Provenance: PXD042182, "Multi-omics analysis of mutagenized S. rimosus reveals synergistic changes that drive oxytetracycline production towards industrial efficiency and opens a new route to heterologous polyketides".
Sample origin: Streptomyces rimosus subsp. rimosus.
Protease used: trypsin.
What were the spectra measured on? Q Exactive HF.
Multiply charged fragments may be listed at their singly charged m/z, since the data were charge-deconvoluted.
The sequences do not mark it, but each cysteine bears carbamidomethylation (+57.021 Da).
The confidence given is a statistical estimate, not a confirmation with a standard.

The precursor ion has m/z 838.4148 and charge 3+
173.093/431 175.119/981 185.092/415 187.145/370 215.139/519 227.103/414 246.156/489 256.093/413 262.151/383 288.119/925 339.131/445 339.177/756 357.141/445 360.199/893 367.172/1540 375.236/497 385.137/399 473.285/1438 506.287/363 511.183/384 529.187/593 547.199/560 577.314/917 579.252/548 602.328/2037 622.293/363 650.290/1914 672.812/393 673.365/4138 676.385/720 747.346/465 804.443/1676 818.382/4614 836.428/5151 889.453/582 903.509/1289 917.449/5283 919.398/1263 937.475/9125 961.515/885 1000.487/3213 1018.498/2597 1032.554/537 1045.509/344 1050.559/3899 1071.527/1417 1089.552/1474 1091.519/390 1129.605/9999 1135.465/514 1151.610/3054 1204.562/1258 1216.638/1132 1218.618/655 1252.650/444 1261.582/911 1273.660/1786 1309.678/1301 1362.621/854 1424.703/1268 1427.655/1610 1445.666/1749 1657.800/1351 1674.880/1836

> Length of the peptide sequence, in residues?
Peptide length = 25 residues.

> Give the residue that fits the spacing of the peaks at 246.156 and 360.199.
The spacing of 114.043 matches asparagine (N), whose residue mass is 114.043.

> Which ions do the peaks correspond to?
* 175.119 = y_1+
* 246.156 = y_2+
* 360.199 = y_3+
* 473.285 = y_4+
* 602.328 = y_5+
* 673.365 = y_6+
* 836.428 = y_7+
* 937.475 = y_8+
* 1050.559 = y_9+
* 1151.610 = y_10+
* 1252.650 = y_11+
* 1309.678 = y_12+
* 1424.703 = y_13+
* 367.172 = b_4+
* 579.252 = b_6+
* 650.290 = b_7+
* 747.346 = b_8+
* 818.382 = b_9+
* 917.449 = b_10+
* 1018.498 = b_11+
* 1204.562 = b_13+
* 1261.582 = b_14+
* 1362.621 = b_15+
* 1032.554 = y_9-H2O+
* 1000.487 = b_11-H2O+
* 1071.527 = b_12-H2O+
* 622.293 = b_14-H2O++
* 672.812 = b_15-H2O++
* 1445.666 = b_16-H2O+
* 339.177 = a_4+
* 889.453 = a_10+
* 173.093 = int. TA
* 187.145 = int. TL-CO
* 215.139 = int. TL
* 288.119 = int. TAD

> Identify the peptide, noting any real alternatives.
ASAHPDAPAVTADGTTLTYAELNAR
Match confidence: 99%